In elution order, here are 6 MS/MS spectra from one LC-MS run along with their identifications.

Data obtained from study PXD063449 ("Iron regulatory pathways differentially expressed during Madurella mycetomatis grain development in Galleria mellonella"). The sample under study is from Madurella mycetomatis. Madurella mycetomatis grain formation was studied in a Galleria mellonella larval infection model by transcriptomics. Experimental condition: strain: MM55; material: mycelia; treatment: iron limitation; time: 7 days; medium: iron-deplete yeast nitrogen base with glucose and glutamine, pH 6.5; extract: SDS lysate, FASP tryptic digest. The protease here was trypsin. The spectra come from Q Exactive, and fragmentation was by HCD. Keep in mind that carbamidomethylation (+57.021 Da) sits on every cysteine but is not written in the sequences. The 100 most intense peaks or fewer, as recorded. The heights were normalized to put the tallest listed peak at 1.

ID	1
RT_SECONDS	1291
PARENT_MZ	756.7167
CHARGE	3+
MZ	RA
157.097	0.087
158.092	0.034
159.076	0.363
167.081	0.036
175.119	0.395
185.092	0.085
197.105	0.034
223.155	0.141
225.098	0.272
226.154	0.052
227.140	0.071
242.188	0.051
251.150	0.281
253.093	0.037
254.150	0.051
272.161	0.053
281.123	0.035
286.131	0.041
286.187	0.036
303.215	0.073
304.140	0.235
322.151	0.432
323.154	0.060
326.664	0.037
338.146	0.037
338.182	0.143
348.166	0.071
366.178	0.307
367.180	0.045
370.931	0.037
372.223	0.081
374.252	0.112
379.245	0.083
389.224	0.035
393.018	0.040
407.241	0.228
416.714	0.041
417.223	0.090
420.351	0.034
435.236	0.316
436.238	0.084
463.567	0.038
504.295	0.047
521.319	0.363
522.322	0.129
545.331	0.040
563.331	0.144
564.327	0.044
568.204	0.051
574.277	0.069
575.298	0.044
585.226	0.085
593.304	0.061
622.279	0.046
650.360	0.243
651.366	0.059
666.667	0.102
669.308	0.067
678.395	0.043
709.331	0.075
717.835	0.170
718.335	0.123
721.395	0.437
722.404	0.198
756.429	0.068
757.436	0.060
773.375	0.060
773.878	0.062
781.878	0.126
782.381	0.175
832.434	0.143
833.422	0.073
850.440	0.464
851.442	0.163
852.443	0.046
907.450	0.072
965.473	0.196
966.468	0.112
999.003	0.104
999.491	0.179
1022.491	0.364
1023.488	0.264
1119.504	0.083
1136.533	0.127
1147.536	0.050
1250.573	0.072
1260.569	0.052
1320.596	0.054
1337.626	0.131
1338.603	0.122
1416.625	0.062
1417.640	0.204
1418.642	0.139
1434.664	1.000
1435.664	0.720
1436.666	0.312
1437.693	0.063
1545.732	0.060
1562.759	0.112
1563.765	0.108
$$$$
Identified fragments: 175.119 (y1) | 303.215 (y2) | 374.252 (y3) | 521.319 (y4) | 650.360 (y5) | 721.395 (y6) | 850.440 (y7) | 965.473 (y8) | 1022.491 (y9) | 1136.533 (y10) | 1250.573 (y11) | 1337.626 (y12) | 669.308 (y12^2) | 1434.664 (y13) | 717.835 (y13^2) | 1562.759 (y14) | 781.878 (y14^2) | 999.003 (y18^2) | 159.076 (b2) | 272.161 (b3) | 593.304 (b6) | 158.092 (y1-17) | 286.187 (y2-17) | 504.295 (y4-17) | 832.434 (y7-18) | 833.422 (y7-17) | 416.714 (y7-18^2) | 1119.504 (y10-17) | 1320.596 (y12-17) | 1417.640 (y13-17) | 709.331 (y13-17^2) | 1545.732 (y14-17) | 773.375 (y14-17^2) | 254.150 (b3-18) | 575.298 (b6-18) | 157.097 (int PS-28) | 167.081 (int PS-18) | 185.092 (int PS) | 197.105 (int SH-28) | 223.155 (int HL-28) | 225.098 (int SH) | 226.154 (int KP) | 242.188 (int LK) | 251.150 (int HL) | 304.140 (int PSH-18) | 322.151 (int PSH) | 338.182 (int SHL) | 379.245 (int HLK) | 435.236 (int LPSH) | 563.331 (int PSHLK) | 585.226 (int PSNNGD) | 323.154 (int PSH M+1) | 436.238 (int LPSH M+1) | 522.322 (y4 M+1) | 651.366 (y5 M+1) | 718.335 (y13^2 M+1) | 722.404 (y6 M+1) | 773.878 (y14-17^2 M+1) | 782.381 (y14^2 M+1) | 851.442 (y7 M+1) | 852.443 (y7 M+2) | 966.468 (y8 M+1) | 1023.488 (y9 M+1) | 1418.642 (y13-17 M+1) | 1435.664 (y13 M+1) | 1436.666 (y13 M+2) | 1563.765 (y14 M+1)
Hits:
- SALPSHLKPSNNGDEAEFAKR | 99%
Modified residues: none | Theoretical neutral mass: 2267.1295 Da | Protein's organism: Madurella mycetomatis

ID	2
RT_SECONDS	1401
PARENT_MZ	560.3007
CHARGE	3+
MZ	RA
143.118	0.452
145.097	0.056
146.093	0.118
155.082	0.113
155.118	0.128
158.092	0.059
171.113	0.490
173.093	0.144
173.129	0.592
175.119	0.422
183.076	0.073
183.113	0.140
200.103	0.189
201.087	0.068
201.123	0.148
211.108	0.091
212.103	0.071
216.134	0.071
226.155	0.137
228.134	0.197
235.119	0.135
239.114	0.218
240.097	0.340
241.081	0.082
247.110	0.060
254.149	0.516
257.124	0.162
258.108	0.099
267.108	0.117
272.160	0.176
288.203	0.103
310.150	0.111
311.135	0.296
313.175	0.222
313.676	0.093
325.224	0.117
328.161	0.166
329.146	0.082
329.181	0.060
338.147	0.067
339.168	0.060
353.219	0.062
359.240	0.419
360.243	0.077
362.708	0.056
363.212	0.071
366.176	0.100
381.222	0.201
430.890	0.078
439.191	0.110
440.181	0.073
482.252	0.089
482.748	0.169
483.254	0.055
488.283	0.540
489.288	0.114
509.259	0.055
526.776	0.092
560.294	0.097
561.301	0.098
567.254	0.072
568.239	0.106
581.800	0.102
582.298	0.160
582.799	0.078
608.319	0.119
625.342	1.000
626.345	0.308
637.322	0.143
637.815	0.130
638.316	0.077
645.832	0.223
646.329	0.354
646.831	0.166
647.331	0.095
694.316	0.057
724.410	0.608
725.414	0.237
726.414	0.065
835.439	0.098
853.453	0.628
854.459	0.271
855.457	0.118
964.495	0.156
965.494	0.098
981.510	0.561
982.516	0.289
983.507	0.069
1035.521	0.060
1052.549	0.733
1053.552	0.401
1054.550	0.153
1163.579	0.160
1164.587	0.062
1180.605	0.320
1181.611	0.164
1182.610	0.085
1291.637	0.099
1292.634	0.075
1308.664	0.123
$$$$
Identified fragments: 175.119 (y1) | 288.203 (y2) | 359.240 (y3) | 488.283 (y4) | 625.342 (y5) | 313.175 (y5^2) | 724.410 (y6) | 362.708 (y6^2) | 853.453 (y7) | 981.510 (y8) | 1052.549 (y9) | 526.776 (y9^2) | 1180.605 (y10) | 1308.664 (y11) | 171.113 (b2) | 272.160 (b3) | 158.092 (y1-17) | 608.319 (y5-17) | 835.439 (y7-18) | 482.748 (y8-17^2) | 1035.521 (y9-17) | 1163.579 (y10-17) | 581.800 (y10-18^2) | 582.298 (y10-17^2) | 1291.637 (y11-17) | 645.832 (y11-18^2) | 646.329 (y11-17^2) | 254.149 (b3-18) | 353.219 (b4-18) | 143.118 (a2) | 145.097 (int AT-28) | 155.082 (int AT-18) | 173.093 (int AT) | 173.129 (int TV-28) | 183.076 (int EA-18) | 183.113 (int TV-18) | 200.103 (int QA) | 201.087 (int EA) | 201.123 (int TV) | 228.134 (int VQ) | 239.114 (int HE-28) | 240.097 (int QE-18) | 257.124 (int QQ) | 258.108 (int QE) | 267.108 (int HE) | 311.135 (int AQE-18) | 328.161 (int QQA) | 329.146 (int AQE) | 329.181 (int TVQ) | 338.147 (int HEA) | 366.176 (int EVH) | 313.676 (y5^2 M+1) | 360.243 (y3 M+1) | 483.254 (y8-17^2 M+1) | 489.288 (y4 M+1) | 582.799 (y10-17^2 M+1) | 626.345 (y5 M+1) | 646.831 (y11-17^2 M+1) | 647.331 (y11-17^2 M+2) | 725.414 (y6 M+1) | 726.414 (y6 M+2) | 854.459 (y7 M+1) | 855.457 (y7 M+2) | 982.516 (y8 M+1) | 1053.552 (y9 M+1) | 1054.550 (y9 M+2) | 1164.587 (y10-17 M+1) | 1181.611 (y10 M+1) | 1182.610 (y10 M+2) | 1292.634 (y11-17 M+1)
Hits:
- VATVQQAQEVHEAIR | 99%
Modified residues: none | Theoretical neutral mass: 1677.8798 Da | Protein's organism: Madurella mycetomatis

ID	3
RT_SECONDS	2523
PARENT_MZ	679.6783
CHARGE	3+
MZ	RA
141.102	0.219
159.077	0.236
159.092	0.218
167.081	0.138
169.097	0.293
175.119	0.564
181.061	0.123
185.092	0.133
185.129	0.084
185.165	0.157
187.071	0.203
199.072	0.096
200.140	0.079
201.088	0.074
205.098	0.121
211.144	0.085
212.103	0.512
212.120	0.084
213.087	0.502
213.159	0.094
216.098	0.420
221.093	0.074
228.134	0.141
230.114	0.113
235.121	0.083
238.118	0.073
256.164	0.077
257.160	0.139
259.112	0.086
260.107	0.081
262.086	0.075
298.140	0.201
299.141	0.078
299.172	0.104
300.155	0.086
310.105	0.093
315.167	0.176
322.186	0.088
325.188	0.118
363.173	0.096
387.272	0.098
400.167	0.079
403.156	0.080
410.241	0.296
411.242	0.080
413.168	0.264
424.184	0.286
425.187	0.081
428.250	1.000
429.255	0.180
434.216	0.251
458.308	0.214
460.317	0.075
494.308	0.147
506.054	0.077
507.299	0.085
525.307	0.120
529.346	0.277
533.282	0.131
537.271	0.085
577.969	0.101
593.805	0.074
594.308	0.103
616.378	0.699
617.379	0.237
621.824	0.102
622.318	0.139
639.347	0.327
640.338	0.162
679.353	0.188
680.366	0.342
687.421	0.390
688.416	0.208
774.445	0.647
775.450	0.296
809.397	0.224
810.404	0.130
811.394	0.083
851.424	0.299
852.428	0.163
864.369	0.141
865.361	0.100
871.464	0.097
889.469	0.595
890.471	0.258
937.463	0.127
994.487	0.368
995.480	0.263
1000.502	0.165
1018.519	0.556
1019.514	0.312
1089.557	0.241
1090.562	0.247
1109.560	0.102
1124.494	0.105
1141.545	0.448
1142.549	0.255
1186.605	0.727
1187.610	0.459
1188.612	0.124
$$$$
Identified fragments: 175.119 (y1) | 387.272 (y3) | 458.308 (y4) | 529.346 (y5) | 616.378 (y6) | 687.421 (y7) | 774.445 (y8) | 889.469 (y9) | 1018.519 (y10) | 1089.557 (y11) | 1186.605 (y12) | 593.805 (y12^2) | 187.071 (b2) | 315.167 (b3) | 428.250 (b4) | 525.307 (b5) | 639.347 (b6) | 851.424 (b8) | 257.160 (y2-17) | 871.464 (y9-18) | 1000.502 (y10-18) | 298.140 (b3-17) | 410.241 (b4-18) | 507.299 (b5-18) | 622.318 (b6-17) | 159.077 (a2) | 141.102 (int PA-28) | 169.097 (int PA) | 185.092 (int PD-28) | 185.129 (int AL) | 185.165 (int LV-28) | 200.140 (int AK) | 201.088 (int AE) | 211.144 (int LP) | 212.103 (int PN) | 213.087 (int PD) | 213.159 (int LV) | 230.114 (int ASA) | 256.164 (int AAL) | 325.188 (int LPN) | 413.168 (int DPAE) | 424.184 (int PNPD) | 299.141 (b3-17 M+1) | 411.242 (b4-18 M+1) | 425.187 (int PNPD M+1) | 429.255 (b4 M+1) | 594.308 (y12^2 M+1) | 617.379 (y6 M+1) | 775.450 (y8 M+1) | 852.428 (b8 M+1) | 890.471 (y9 M+1) | 1019.514 (y10 M+1) | 1090.562 (y11 M+1) | 1187.610 (y12 M+1) | 1188.612 (y12 M+2)
Hits:
- DAKLPNPDPAEDSASAALVR | 99%
Modified residues: none | Theoretical neutral mass: 2036.0174 Da | Protein's organism: Madurella mycetomatis

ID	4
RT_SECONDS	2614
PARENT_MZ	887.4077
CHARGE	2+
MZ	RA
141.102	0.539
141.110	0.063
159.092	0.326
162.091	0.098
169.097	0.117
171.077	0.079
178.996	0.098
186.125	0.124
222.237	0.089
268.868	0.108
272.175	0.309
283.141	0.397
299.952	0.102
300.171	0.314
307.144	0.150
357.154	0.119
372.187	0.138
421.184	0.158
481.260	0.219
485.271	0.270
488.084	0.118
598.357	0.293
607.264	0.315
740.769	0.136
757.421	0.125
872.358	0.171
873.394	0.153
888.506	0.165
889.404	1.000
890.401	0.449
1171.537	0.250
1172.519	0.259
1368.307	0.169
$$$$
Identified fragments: 307.144 (y2) | 421.184 (y3) | 607.264 (y4) | 889.404 (y7) | 1171.537 (y10) | 300.171 (b2) | 872.358 (y7-17) | 272.175 (a2) | 141.102 (int PA-28) | 169.097 (int PA) | 283.141 (int PAN) | 159.092 (immonium W) | 890.401 (y7 M+1)
Hits:
- IWTSDPANPGQWNCK | 90%
Modified residues: only the fixed ones | Theoretical neutral mass: 1772.7941 Da | Protein's organism: Madurella mycetomatis

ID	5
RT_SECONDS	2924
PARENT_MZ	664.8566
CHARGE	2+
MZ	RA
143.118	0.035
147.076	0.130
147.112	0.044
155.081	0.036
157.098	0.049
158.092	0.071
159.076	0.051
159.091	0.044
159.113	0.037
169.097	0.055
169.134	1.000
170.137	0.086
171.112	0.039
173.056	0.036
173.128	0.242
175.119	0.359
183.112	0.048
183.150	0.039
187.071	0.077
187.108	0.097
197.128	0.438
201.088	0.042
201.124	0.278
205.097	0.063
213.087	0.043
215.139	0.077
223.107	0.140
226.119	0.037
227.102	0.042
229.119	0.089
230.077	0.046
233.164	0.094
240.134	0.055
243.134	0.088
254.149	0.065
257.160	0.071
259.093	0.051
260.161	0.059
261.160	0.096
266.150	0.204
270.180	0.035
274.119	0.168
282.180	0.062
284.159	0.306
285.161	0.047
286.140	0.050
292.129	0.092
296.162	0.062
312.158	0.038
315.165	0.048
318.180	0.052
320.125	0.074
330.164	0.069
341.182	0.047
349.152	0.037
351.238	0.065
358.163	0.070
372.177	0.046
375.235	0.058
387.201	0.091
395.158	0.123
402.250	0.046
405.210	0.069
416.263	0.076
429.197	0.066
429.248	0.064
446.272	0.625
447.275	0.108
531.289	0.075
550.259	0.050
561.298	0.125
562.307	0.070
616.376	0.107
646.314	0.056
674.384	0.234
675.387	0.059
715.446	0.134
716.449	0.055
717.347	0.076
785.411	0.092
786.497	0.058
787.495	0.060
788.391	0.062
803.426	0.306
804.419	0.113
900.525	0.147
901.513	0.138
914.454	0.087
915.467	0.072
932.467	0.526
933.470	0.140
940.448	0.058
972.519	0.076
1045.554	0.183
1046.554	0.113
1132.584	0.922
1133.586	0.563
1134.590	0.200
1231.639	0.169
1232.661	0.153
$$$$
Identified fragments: 175.119 (y1) | 375.235 (y3) | 446.272 (y4) | 561.298 (y5) | 674.384 (y6) | 803.426 (y7) | 932.467 (y8) | 1045.554 (y9) | 1132.584 (y10) | 197.128 (b2) | 284.159 (b3) | 158.092 (y1-17) | 257.160 (y2-17) | 429.248 (y4-17) | 785.411 (y7-18) | 914.454 (y8-18) | 266.150 (b3-18) | 169.134 (a2) | 159.076 (int DA-28) | 159.113 (int VS-28) | 169.097 (int VS-18) | 173.128 (int SI-28) | 183.112 (int SI-18) | 187.071 (int DA) | 187.108 (int VS) | 201.124 (int SI) | 215.139 (int IE-28) | 229.119 (int LD) | 243.134 (int IE) | 259.093 (int EE) | 312.158 (int SIE-18) | 330.164 (int SIE) | 358.163 (int ELD) | 372.177 (int IEE) | 429.197 (int ELDA) | 170.137 (a2 M+1) | 285.161 (b3 M+1) | 447.275 (y4 M+1) | 675.387 (y6 M+1) | 933.470 (y8 M+1) | 1046.554 (y9 M+1) | 1133.586 (y10 M+1) | 1134.590 (y10 M+2)
Hits:
- PVSIEELDATVR | 99%
Modified residues: none | Theoretical neutral mass: 1327.6983 Da | Protein's organism: Madurella mycetomatis

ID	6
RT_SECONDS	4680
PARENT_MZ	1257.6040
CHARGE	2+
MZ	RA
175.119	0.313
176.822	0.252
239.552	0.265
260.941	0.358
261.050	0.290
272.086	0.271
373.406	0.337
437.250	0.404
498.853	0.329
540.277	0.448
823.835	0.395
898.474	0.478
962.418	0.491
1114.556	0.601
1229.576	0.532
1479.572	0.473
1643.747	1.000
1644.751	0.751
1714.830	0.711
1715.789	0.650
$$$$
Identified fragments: 175.119 (y1) | 437.250 (y3) | 898.474 (y7) | 1114.556 (y9) | 1229.576 (y10) | 1643.747 (y14) | 1715.789 (b18) | 540.277 (b7-18) | 1644.751 (y14 M+1)
Hits:
- TGTGGLAELAGELDDSEVQYAYVR | 90%
Modified residues: none | Theoretical neutral mass: 2513.1922 Da | Protein's organism: Madurella mycetomatis